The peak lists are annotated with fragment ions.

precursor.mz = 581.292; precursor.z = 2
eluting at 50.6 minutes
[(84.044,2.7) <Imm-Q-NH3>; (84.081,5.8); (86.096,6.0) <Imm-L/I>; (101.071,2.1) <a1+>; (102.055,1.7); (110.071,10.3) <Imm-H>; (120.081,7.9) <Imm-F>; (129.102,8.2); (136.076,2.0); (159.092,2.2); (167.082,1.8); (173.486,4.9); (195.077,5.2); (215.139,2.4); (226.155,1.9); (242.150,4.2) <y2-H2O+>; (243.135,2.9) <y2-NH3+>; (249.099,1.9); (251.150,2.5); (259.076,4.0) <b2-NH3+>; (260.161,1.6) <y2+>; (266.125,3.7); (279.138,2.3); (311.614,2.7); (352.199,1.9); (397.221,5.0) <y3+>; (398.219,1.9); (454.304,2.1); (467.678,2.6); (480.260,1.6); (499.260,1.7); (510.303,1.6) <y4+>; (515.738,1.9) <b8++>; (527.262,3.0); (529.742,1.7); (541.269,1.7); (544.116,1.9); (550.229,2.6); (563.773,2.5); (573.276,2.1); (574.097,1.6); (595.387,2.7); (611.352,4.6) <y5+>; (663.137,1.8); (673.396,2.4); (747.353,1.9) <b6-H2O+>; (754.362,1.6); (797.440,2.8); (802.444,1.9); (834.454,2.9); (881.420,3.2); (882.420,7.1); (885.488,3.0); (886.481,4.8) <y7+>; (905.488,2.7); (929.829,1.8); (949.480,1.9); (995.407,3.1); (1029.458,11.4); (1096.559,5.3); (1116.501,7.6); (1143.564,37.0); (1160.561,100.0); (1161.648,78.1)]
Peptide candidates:
- QM[Oxidation]FQTIHQL: 90%
Molecular formula: C51H80N14O15S | Bonds covered: 6 of 8 | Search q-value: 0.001 | Protein match: N6-Methyl-AMP deaminase (MAPDA, Q6DHV7)

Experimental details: In terms of species, the sample is from Homo sapiens. The sample: run type: fraction series; strain: SK-N-MC expressing HLA-A*02:01; material: cells; health: Ewing sarcoma; treatment: untreated; extract: HLA class I peptides (bb7.2 immunoprecipitation); fraction: 2. Take into account that no protease digestion was applied to these peptides. Analysis was carried out on Orbitrap Fusion.